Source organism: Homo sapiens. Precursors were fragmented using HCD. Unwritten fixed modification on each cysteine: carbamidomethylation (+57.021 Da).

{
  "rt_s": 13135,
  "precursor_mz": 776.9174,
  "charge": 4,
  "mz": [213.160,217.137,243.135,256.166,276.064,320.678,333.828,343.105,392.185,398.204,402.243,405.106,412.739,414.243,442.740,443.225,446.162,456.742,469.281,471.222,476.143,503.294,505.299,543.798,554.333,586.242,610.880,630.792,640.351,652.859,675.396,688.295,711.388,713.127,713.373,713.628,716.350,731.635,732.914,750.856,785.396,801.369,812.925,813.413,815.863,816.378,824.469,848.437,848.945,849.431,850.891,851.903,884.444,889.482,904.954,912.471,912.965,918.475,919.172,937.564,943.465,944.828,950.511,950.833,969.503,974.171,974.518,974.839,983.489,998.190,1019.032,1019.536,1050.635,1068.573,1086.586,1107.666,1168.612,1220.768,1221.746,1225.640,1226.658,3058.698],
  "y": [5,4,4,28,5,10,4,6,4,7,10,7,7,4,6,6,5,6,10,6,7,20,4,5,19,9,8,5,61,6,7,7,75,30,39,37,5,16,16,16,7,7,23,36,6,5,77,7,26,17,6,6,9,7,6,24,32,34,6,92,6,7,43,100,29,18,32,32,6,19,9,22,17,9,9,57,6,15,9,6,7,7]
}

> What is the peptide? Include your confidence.
IAAPSGSAADKVVIEACDELGIILAHTNLR, probability 99%

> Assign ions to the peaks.
402.243,y3
503.294,y4
640.351,y5
320.678,y5^2+
711.388,y6
824.469,y7
412.739,y7^2+
937.564,y8
469.281,y8^2+
1050.635,y9
1107.666,y10
554.333,y10^2+
1220.768,y11
610.880,y11^2+
675.396,y12^2+
732.914,y13^2+
812.925,y14^2+
848.437,y15^2+
912.965,y16^2+
1019.032,y18^2+
1225.640,y22^2+
950.511,y27^3+
713.127,y27^4+
974.171,y28^3+
256.166,b3
969.503,b11
1068.573,b12
213.160,int(VI)
243.135,int(IE)
276.064,int(CD)
405.106,int(CDE)
476.143,int(EACD)
713.373,y27^4+ iso1
713.628,y27^4+ iso2